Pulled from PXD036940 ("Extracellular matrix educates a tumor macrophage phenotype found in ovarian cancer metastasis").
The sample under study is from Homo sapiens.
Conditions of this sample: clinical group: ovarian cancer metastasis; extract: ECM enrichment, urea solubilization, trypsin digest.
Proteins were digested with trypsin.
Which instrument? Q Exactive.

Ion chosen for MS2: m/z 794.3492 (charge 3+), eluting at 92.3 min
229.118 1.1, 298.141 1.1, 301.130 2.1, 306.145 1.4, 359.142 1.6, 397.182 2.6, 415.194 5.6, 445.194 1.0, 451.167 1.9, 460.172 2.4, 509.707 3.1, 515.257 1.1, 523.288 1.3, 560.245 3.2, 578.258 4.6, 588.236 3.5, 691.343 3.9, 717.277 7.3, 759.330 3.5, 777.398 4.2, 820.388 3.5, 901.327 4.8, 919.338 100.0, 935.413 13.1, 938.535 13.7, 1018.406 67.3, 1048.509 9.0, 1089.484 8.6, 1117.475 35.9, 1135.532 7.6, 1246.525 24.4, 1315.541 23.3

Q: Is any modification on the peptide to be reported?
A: No reportable modification.

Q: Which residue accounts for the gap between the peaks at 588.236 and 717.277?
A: The peaks are 129.041 apart, matching glutamate (E) with residue mass 129.043.

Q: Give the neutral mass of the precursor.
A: The m/z less the proton mass (1.00728), all multiplied by 3, is 2380.026 Da.

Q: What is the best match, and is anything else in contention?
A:
  RDDSNESDVVESLDEIYHTGT: secure

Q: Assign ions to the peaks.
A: 415.194 -> y4; 578.258 -> y5; 691.343 -> y6; 820.388 -> y7; 935.413 -> y8; 1048.509 -> y9; 1135.532 -> y10; 588.236 -> b5; 717.277 -> b6; 359.142 -> b6^2; 919.338 -> b8; 460.172 -> b8^2; 1018.406 -> b9; 509.707 -> b9^2; 1117.475 -> b10; 1246.525 -> b11; 397.182 -> y4-H2O; 560.245 -> y5-H2O; 901.327 -> b8-H2O; 451.167 -> b8-H2O^2; 1315.541 -> b12-H2O; 1089.484 -> a10; 229.118 -> int(VE); 301.130 -> int(YH); 445.194 -> int(ESLD); 515.257 -> int(IYHT)

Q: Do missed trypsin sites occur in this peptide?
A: No cut occurred after R1, so the count is 1.

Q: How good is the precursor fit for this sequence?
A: The deviation from the calculated m/z of 794.3507 is -1.9 ppm.

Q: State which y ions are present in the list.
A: y4, y5, y6, y7, y8, y9 and y10.